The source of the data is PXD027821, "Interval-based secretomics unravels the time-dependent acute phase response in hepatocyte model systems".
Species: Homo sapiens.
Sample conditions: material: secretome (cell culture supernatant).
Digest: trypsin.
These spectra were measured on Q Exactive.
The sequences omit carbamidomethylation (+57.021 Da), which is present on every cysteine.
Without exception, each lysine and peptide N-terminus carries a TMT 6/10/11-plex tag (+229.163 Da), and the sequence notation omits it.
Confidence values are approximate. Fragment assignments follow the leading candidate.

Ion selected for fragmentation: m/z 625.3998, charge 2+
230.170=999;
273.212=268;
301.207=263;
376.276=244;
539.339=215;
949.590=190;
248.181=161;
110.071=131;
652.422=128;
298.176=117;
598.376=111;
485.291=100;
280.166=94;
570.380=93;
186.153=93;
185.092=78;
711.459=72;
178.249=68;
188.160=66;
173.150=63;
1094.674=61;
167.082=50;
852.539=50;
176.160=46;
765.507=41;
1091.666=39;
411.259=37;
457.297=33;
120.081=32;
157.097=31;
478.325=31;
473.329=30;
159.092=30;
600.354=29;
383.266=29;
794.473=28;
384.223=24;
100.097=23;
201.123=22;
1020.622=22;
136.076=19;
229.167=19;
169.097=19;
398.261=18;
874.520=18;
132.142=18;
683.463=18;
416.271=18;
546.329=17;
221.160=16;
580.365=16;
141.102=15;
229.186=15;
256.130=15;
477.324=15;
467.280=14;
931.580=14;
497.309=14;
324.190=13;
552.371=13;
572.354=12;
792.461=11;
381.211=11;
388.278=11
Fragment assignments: 230.170 = tag ion | 273.212 = a(1) | 301.207 = b(1) | 376.276 = y(1) | 539.339 = y(2) | 949.590 = y(6) | 652.422 = y(3) | 298.176 = internal-PSL | 598.376 = b(4) | 485.291 = b(3) | 280.166 = internal-PSL-H2O | 570.380 = a(4) | 711.459 = b(5) | 852.539 = y(5) | 765.507 = y(4) | 411.259 = internal-PSLL | 457.297 = a(3) | 136.076 = imm. Y | 398.261 = b(2) | 874.520 = b(6) | 683.463 = a(5) | 580.365 = b(4)-H2O | 467.280 = b(3)-H2O | 931.580 = y(6)-H2O
Top hit: APSLLYK
Confidence: confident
Next best: none close
Formula: C54[13C]8H102N10[15N]2O14
Precursor error: +0.2 ppm
Backbone bonds with an ion: 6 of 6
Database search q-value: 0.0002
Protein match: Isoform 2 of Activating signal cointegrator 1 complex subunit 1 (ASCC1, Q8N9N2-2)
Location: 65-71
Taxon: Homo sapiens